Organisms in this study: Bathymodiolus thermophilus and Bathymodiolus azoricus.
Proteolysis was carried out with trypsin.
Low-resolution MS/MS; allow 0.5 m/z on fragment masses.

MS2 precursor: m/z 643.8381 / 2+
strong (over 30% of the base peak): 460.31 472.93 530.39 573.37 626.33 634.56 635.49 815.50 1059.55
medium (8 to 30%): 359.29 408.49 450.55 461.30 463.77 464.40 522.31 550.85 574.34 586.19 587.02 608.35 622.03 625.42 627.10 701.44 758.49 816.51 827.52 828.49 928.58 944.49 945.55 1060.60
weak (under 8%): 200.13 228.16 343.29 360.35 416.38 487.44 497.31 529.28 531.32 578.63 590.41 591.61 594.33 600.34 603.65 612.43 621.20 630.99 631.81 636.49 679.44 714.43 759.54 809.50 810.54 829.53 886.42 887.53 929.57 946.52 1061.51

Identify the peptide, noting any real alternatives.
NIDEGGKITPSR [0.99]

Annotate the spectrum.
* 359.29 = y3 +PSR
* 460.31 = y4 +T
* 573.37 = y5 +I
* 701.44 = y6 +K
* 758.49 = y7 +G
* 815.50 = y8 +G
* 408.49 = y8++
* 944.49 = y9 +E
* 472.93 = y9++
* 1059.55 = y10 +D
* 530.39 = y10++
* 587.02 = y11++ +I
* 228.16 = b2 +NI
* 343.29 = b3 +D
* 529.28 = b5 +EG
* 586.19 = b6 +G
* 714.43 = b7 +K
* 827.52 = b8 +I
* 928.58 = b9 +T
* 463.77 = y9-H2O++
* 809.50 = b8-H2O
* 200.13 = a2
* 634.56 = p-H2O++
* 360.35 = y3 iso1
* 461.30 = y4 iso1
* 574.34 = y5 iso1
* 759.54 = y7 iso1
* 816.51 = y8 iso1
* 828.49 = b8 iso1
* 929.57 = b9 iso1
* 945.55 = y9 iso1
* 1060.60 = y10 iso1

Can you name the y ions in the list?
y3, y4, y5, y6, y7, y8, y9, y10 and y11.